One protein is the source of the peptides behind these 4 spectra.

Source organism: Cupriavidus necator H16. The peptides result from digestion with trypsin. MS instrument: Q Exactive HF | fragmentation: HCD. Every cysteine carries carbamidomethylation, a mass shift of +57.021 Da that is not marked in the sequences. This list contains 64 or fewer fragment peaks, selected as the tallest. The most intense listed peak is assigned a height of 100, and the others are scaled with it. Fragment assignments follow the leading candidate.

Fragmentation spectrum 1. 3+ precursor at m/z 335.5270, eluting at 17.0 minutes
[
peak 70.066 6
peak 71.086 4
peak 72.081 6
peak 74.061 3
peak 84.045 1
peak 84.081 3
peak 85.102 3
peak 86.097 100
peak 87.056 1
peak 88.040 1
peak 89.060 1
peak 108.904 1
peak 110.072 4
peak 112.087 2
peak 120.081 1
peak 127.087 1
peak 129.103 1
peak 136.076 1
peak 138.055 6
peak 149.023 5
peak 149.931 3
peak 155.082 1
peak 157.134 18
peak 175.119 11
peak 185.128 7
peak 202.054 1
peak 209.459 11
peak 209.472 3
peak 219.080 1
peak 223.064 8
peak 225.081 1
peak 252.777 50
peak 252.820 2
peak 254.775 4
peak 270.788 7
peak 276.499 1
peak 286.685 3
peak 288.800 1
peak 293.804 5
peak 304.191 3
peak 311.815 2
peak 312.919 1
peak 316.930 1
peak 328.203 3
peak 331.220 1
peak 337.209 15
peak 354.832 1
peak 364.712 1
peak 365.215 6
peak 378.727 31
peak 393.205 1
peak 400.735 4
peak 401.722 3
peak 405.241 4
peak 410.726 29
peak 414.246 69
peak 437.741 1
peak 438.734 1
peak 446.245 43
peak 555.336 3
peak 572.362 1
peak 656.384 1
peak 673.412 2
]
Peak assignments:
y1	175.119
y2	331.220
y5	572.362
y5(2+)	286.685
y6	673.412
y6(2+)	337.209
y7(2+)	410.726
y8(2+)	446.245
b2	185.128
y5-NH3	555.336
y6-NH3	656.384
y6-H2O(2+)	328.203
y7-CH4SO(2+)	378.727
y7-H2O(2+)	401.722
y8-CH4SO(2+)	414.246
a2	157.134
internal AM[Oxidation]	219.080
Imm-T	74.061
Imm-L/I	86.097
Imm-R-NH3	112.087
Assignment: LAM[Oxidation]TGAIRR - 99%

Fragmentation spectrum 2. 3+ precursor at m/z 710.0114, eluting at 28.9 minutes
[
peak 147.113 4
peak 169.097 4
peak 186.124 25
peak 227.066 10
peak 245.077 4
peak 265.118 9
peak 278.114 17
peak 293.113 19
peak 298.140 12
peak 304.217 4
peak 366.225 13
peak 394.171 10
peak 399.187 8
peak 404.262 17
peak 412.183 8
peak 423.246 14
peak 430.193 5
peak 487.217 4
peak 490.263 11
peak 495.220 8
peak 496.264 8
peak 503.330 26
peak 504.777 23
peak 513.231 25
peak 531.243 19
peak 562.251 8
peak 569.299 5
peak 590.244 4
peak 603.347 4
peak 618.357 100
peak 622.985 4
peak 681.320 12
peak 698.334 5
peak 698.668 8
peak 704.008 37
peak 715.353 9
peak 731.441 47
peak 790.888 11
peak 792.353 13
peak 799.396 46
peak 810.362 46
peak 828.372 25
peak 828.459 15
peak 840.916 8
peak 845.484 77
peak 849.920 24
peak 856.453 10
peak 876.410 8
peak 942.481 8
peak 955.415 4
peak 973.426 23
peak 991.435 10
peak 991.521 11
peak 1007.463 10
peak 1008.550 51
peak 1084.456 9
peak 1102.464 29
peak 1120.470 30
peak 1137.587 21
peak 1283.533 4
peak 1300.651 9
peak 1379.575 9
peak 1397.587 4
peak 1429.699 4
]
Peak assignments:
y1	147.113
y3	404.262
y4	503.330
y5	618.357
y6	731.441
y6(2+)	366.225
y7	845.484
y7(2+)	423.246
y8	1008.550
y8(2+)	504.777
y9	1137.587
y9(2+)	569.299
y10	1300.651
y11	1429.699
y11(2+)	715.353
y13(2+)	799.396
y14(2+)	849.920
y16(2+)	942.481
b2	245.077
b4	430.193
b5	531.243
b8	828.372
b9	991.435
b10	1120.470
b11	1283.533
b12	1397.587
y7-NH3	828.459
y8-NH3	991.521
y8-NH3(2+)	496.264
y13-NH3(2+)	790.888
y14-H2O(2+)	840.916
b2-H2O	227.066
b4-H2O	412.183
b5-H2O	513.231
b7-H2O	681.320
b8-H2O	810.362
b9-H2O	973.426
b9-H2O(2+)	487.217
b10-H2O	1102.464
b12-H2O	1379.575
parent-H2O(3+)	704.008
internal PA	169.097
internal GK	186.124
internal EY-CO	265.118
internal YN	278.114
internal EY	293.113
internal PAE	298.140
internal TPAE	399.187
internal PAEYE	590.244
Assignment: EDGKTPAEYEYNIDVTRK - 99%

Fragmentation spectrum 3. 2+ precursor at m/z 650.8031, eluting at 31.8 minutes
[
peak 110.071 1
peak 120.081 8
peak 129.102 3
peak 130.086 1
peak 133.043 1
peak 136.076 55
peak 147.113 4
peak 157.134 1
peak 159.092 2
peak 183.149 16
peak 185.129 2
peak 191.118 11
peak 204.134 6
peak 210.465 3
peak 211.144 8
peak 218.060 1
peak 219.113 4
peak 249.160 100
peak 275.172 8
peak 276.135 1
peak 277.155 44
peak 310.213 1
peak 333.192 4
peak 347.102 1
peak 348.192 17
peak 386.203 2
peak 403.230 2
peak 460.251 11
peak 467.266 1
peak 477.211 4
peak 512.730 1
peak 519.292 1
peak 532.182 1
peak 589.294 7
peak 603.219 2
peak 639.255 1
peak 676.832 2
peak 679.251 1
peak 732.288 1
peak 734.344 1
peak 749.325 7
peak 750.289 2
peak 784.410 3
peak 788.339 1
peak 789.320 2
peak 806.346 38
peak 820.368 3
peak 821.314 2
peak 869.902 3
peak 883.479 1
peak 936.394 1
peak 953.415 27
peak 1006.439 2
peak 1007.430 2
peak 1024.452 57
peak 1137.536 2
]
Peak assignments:
y1	147.113
y2	204.134
y3	275.172
y4	403.230
y5	460.251
y6	589.294
y7	749.325
y8	806.346
y9	953.415
y9(2+)	477.211
y10	1024.452
y10(2+)	512.730
y11	1137.536
b2	277.155
b3	348.192
y1-H2O	129.102
y1-NH3	130.086
y4-NH3	386.203
y8-H2O	788.339
y8-NH3	789.320
y9-NH3	936.394
y10-H2O	1006.439
y10-NH3	1007.430
a2	249.160
internal IA-CO	157.134
internal IA	185.129
internal AF-CO	191.118
internal GC	218.060
internal AF	219.113
internal AFG	276.135
internal GCE	347.102
Imm-F	120.081
Imm-C(cam)	133.043
Imm-Y	136.076
Assignment: YIAFGCEGQAGK - 99%

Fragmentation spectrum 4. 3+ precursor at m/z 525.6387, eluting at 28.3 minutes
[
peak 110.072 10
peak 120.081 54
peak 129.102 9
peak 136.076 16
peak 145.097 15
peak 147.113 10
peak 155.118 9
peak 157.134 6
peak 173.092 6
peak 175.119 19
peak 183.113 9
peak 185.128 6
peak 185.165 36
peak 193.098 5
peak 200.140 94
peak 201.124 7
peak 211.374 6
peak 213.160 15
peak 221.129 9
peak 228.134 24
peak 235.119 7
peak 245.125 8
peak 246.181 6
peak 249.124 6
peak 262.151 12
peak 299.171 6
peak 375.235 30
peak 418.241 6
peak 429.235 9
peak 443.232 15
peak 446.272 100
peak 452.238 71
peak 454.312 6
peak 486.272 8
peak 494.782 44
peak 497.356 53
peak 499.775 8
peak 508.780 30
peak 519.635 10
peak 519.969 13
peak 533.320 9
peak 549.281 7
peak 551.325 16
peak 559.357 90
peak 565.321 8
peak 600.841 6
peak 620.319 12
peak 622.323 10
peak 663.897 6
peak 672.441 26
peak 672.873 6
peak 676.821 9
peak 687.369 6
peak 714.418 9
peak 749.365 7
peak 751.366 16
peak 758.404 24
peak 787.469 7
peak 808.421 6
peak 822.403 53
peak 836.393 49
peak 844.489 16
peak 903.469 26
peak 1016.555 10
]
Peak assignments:
y1	175.119
y2	262.151
y3	375.235
y4	446.272
y5	559.357
y6	672.441
y7	787.469
y8	844.489
y12(2+)	663.897
y13(2+)	714.418
b2	249.124
b4	533.320
b8	903.469
b8(2+)	452.238
b9	1016.555
b9(2+)	508.780
b10(2+)	565.321
b11(2+)	600.841
y2-NH3	245.125
b8-H2O(2+)	443.232
b9-H2O(2+)	499.775
a2	221.129
parent-H2O(3+)	519.635
parent-NH3(3+)	519.969
internal LA-CO	157.134
internal IS-H2O	183.113
internal LA	185.128
internal IS	201.124
Imm-F	120.081
Assignment: FTRKPTGDILAISR - 99%
Probably co-isolated: NIAEAVM[Oxidation]SAK, 2+, precursor 525.27. Ions: y1 147.113, b2 228.134, b3 299.171, y6 622.323, y7 751.366, y8 822.403

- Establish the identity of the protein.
  Fructose-1,6-bisphosphate aldolase (fba, Q0KE54).

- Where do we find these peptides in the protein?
  EDGKTPAEYEYNIDVTRK (110-127), FTRKPTGDILAISR (203-216), LAMTGAIRR (282-290), YIAFGCEGQAGK (320-331).

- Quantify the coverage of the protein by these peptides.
  Covered residues: 53/354 (15%).